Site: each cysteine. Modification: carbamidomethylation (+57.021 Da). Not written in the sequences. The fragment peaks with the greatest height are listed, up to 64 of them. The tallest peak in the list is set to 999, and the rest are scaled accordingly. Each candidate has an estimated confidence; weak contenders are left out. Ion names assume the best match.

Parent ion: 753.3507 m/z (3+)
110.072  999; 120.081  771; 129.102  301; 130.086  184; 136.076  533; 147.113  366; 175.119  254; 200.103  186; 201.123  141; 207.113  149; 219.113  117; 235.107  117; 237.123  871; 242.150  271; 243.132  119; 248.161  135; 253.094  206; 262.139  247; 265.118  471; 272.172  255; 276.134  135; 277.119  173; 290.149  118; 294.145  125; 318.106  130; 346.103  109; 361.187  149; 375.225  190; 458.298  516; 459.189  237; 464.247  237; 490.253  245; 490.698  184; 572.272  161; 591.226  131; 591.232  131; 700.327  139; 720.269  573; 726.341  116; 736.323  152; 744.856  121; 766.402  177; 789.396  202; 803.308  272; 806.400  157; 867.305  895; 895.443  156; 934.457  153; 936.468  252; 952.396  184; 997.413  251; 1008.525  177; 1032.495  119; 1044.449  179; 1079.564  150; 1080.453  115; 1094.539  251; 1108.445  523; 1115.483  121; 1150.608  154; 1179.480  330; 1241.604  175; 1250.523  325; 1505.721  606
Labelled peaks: 110.072: imm. H, 129.102: y1-H2O, 130.086: y1-NH3, 136.076: imm. Y, 147.113: y1, 200.103: int(QA), 242.150: int(LQ), 243.132: int(LE), 253.094: b2, 262.139: y2, 375.225: y3, 490.253: y4, 490.698: b8²⁺, 591.226: b5, 720.269: b6, 766.402: y6, 803.308: b7-CH4SO, 867.305: b7, 895.443: y7, 1008.525: y8, 1044.449: b9-CH4SO, 1079.564: y9, 1080.453: a9, 1108.445: b9, 1115.483: b10-CH4SO, 1150.608: y10, 1179.480: b10, 1250.523: b11
Rank 1: HDSNHEM(+15.99)LQAALEYIDLDK 99%
Chemical formula: C96H148N26O35S
Protein match: LanC-like protein 2 (LOC118267121, A0A2H1W9F7)
Location: 81-99
Taxon: Spodoptera frugiperda
Observed mass: 2257.030 Da
Order taken from the database: H1-D2, S3-H5, Y14-I15

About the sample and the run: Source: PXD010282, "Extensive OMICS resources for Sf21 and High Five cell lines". The study covers Spodoptera frugiperda and Trichoplusia ni. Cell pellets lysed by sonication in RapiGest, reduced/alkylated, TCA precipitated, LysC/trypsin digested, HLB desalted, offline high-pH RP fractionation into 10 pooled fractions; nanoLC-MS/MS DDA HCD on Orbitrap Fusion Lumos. Conditions of this sample: strain: Sf21; material: cells; extract: tryptic peptides, high pH reversed-phase prefractionated; method: MaxQuant Andromeda peak list, HCD FTMS. The peptides result from digestion with trypsin. Charge deconvolution was applied to those fragments whose charge was readable.